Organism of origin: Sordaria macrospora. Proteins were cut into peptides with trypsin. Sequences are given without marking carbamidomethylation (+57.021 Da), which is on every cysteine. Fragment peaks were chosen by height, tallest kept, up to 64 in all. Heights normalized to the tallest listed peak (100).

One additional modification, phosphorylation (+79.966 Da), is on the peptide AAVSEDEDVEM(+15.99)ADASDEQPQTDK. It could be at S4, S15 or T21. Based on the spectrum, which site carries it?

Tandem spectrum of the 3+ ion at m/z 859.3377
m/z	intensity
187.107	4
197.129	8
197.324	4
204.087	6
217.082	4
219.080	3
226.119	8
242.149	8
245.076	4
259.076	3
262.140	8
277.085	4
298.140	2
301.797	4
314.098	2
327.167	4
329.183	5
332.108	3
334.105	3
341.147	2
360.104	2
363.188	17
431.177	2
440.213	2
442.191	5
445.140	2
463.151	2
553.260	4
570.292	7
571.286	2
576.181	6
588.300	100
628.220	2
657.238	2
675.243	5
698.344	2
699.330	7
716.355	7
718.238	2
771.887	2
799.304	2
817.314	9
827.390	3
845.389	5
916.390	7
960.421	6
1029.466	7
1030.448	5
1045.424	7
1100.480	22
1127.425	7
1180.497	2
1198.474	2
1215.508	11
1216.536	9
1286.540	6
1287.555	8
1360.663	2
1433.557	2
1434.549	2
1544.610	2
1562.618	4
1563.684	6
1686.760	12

Fits S15, not T21: y_3 at 363.188, y_5 at 588.300 and y_6 at 716.355. S15 accounts for b_8 at 817.314, b_9 at 916.390 and y_9 at 1127.425, which S4 cannot do. It is on S15, making the peptide AAVSEDEDVEM(+15.99)ADAS(+79.97)DEQPQTDK.

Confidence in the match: 0.99
What each peak is:
| m/z | ion |
|---|---|
| 187.107 | int VS |
| 217.082 | int SE |
| 219.080 | int M(+15.99)A |
| 226.119 | int QP |
| 242.149 | b_3 |
| 245.076 | int ED |
| 259.076 | int EM(+15.99)-H2O |
| 262.140 | y_2 |
| 277.085 | int EM(+15.99) |
| 314.098 | int SED-H2O |
| 327.167 | int PQT |
| 329.183 | b_4 |
| 332.108 | int SED |
| 334.105 | int M(+15.99)AD |
| 360.104 | int DED |
| 363.188 | y_3 |
| 431.177 | int VSED |
| 440.213 | b_5-H2O |
| 442.191 | int PQTD |
| 463.151 | int EM(+15.99)AD |
| 570.292 | y_5-H2O |
| 588.300 | y_5 |
| 657.238 | y_11 2+ |
| 698.344 | y_6-H2O |
| 699.330 | y_6-NH3 |
| 716.355 | y_6 |
| 799.304 | b_8-H2O |
| 817.314 | b_8 |
| 827.390 | y_7-H2O |
| 845.389 | y_7 |
| 916.390 | b_9 |
| 960.421 | y_8 |
| 1029.466 | y_9-H3PO4 |
| 1045.424 | b_10 |
| 1100.480 | y_10-H3PO4 |
| 1127.425 | y_9 |
| 1198.474 | y_10 |
| 1215.508 | y_11-H3PO4 |
| 1286.540 | y_12-H3PO4 |
| 1562.618 | y_14-H3PO4 |